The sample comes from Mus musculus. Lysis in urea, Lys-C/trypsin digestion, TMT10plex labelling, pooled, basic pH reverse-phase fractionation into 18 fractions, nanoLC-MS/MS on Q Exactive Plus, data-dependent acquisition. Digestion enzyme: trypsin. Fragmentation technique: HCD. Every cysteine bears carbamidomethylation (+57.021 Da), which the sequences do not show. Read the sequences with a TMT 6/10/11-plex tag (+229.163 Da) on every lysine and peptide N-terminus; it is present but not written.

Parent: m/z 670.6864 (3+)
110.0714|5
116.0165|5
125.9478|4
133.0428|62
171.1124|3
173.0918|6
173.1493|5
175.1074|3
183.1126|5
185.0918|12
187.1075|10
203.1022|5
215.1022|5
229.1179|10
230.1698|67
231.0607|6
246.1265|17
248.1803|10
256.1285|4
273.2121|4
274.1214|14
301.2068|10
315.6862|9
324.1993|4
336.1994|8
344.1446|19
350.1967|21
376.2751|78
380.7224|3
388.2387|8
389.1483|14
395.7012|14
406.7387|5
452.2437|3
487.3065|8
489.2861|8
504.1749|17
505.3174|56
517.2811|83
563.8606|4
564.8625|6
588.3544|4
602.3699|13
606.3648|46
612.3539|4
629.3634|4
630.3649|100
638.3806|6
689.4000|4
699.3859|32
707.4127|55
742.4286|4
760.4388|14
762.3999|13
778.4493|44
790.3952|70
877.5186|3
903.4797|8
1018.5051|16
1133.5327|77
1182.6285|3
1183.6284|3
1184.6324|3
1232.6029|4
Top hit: ASEICLDDVATTEK (secure, 99%)
Mods: only the fixed ones
Elemental formula: C79[13C]8H146N18[15N]2O31S
Monoisotopic mass: 2009.0393 Da
Precursor mass error: -0.9 ppm
Intensity explained: 86%
Bonds covered: 13 of 13
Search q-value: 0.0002
Order not fixed by the main ion series: none
Explained peaks:
133.0428 → imm(C(cam))
171.1124 → int VA
173.0918 → int AT
175.1074 → int TT-CO
185.0918 → int TT-H2O
187.1075 → int DV-CO
203.1022 → int TT
215.1022 → int DV
229.1179 → int LD
230.1698 → intact tag
231.0607 → int DD
246.1265 → int IC-CO
273.2121 → a1+
274.1214 → int IC
301.2068 → b1+
344.1446 → int LDD
376.2751 → y1+
380.7224 → y5-H2O++
388.2387 → b2+
389.1483 → int CLD
487.3065 → y2-H2O+
489.2861 → a3+
504.1749 → int CLDD
505.3174 → y2+
517.2811 → b3+
588.3544 → y3-H2O+
602.3699 → a4+
606.3648 → y3+
612.3539 → b4-H2O+
630.3649 → b4+
689.4000 → y4-H2O+
707.4127 → y4+
760.4388 → y5-H2O+
762.3999 → a5+
778.4493 → y5+
790.3952 → b5+
877.5186 → y6+
903.4797 → b6+
1018.5051 → b7+
1133.5327 → b8+
1232.6029 → b9+